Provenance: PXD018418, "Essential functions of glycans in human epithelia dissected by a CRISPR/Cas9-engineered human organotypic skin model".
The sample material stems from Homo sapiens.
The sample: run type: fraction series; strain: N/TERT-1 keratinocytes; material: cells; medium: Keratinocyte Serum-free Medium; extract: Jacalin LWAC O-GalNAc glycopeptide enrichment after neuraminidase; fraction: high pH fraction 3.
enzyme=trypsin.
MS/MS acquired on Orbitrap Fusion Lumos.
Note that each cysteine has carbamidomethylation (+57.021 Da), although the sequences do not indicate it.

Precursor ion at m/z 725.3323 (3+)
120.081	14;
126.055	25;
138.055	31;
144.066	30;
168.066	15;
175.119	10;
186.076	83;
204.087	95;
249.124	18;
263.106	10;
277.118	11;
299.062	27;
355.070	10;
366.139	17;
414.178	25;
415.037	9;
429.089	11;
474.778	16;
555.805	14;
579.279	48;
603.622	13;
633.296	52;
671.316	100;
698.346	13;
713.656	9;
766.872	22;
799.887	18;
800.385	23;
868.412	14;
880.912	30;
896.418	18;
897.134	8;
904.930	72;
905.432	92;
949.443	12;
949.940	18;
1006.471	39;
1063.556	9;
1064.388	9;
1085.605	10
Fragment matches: no ion series assigned
Putative IDs: no confident match